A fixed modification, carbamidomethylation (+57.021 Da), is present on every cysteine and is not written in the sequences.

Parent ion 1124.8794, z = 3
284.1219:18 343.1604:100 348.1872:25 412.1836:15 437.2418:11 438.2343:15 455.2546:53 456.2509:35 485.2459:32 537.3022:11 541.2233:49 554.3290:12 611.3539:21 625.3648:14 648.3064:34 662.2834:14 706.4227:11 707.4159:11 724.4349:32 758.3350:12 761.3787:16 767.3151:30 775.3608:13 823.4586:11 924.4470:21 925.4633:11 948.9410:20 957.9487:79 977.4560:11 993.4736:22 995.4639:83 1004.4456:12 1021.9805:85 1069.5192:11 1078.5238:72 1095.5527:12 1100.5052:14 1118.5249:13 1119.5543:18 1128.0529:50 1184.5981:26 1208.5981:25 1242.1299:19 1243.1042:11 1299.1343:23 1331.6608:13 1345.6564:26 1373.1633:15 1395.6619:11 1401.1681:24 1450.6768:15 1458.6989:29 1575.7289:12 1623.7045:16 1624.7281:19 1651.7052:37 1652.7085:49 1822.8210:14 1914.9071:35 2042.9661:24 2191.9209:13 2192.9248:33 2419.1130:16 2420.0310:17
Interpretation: DLNLDGFNDIVIGAPLEDDHGGAVYIYHGSGK via the M+1 peak
Estimated probability: 0.90
Other possibilities: none
Modified residues: none
Molecular formula: C150H223N39O50
Theoretical neutral mass: 3370.6106 Da
Backbone bonds with an ion: 18 of 31
Protein: Integrin alpha-1 (ITGA1, P56199)
Taxon: Homo sapiens
Observed mass: 3371.616 Da (M+1 peak)
Ions assigned:
284.1219 18 unassigned
343.1604 100 b3
348.1872 25 y4
412.1836 15 unassigned
437.2418 11 unassigned
438.2343 15 b4-H2O
455.2546 53 unassigned
456.2509 35 b4
485.2459 32 y5
537.3022 11 unassigned
541.2233 49 unassigned
554.3290 12 unassigned
611.3539 21 unassigned
625.3648 14 unassigned
648.3064 34 y6
662.2834 14 unassigned
706.4227 11 unassigned
707.4159 11 unassigned
724.4349 32 unassigned
758.3350 12 b7-NH3
761.3787 16 unassigned
767.3151 30 unassigned
775.3608 13 b7
823.4586 11 unassigned
924.4470 21 y8
925.4633 11 unassigned
948.9410 20 y18-H2O++
957.9487 79 y18++
977.4560 11 unassigned
993.4736 22 y19++
995.4639 83 unassigned
1004.4456 12 b9
1021.9805 85 y20++
1069.5192 11 y21-H2O++
1078.5238 72 y21++
1095.5527 12 unassigned
1100.5052 14 b10-NH3
1118.5249 13 precursor-H2O+++
1119.5543 18 y22-NH3++
1128.0529 50 y22++
1184.5981 26 y23++
1208.5981 25 y12
1242.1299 19 y24++
1243.1042 11 unassigned
1299.1343 23 y25++
1331.6608 13 unassigned
1345.6564 26 y13
1373.1633 15 unassigned
1395.6619 11 unassigned
1401.1681 24 y27++
1450.6768 15 unassigned
1458.6989 29 y28++
1575.7289 12 y15
1623.7045 16 unassigned
1624.7281 19 unassigned
1651.7052 37 unassigned
1652.7085 49 unassigned
1822.8210 14 unassigned
1914.9071 35 y18
2042.9661 24 y20
2191.9209 13 unassigned
2192.9248 33 unassigned
2419.1130 16 unassigned
2420.0310 17 unassigned

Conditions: The sample was sourced from Homo sapiens. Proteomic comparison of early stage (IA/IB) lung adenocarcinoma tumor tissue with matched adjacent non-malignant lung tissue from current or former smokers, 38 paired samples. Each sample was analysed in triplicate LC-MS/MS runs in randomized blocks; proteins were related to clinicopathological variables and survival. Digestion was done with trypsin. Fragmentation used: HCD.